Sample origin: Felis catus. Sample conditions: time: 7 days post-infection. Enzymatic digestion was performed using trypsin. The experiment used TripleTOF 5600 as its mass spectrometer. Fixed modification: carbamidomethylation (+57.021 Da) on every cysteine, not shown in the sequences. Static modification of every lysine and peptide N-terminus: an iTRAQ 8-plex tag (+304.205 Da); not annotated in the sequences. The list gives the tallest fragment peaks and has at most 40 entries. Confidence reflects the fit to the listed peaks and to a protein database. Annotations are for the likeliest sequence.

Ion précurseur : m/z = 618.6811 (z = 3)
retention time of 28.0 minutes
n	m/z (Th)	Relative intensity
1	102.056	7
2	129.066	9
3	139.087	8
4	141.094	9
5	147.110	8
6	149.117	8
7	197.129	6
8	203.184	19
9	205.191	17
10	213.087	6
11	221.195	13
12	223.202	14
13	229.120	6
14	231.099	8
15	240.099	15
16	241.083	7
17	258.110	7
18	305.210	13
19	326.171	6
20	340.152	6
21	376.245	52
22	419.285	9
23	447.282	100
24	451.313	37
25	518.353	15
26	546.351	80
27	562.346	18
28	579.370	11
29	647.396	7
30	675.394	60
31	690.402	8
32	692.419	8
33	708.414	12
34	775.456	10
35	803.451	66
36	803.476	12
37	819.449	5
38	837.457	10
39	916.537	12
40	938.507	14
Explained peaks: 447.282 b2, 546.351 b3, 803.451 b5, 675.394 b4, 376.245 b1, 451.313 y1, 562.346 y2-17, 518.353 a3, 938.507 y5, 305.210 intact tag, 916.537 b6, 708.414 y3, 579.370 y2, 775.456 a5, 837.457 y4, 419.285 a2, 690.402 y3-18, 647.396 a4, 102.056 imm(E), 819.449 y4-18
Putative IDs:
1) AAVEQLTEEQK (prob. 0.99)
PTMs: only the fixed ones
Molecular formula: C66[13C]14H136N20[15N]2O27
Precursor error: -7.6 ppm
Intensity explained: 74%
Backbone bonds with an ion: 10 of 10
Order taken from the database: none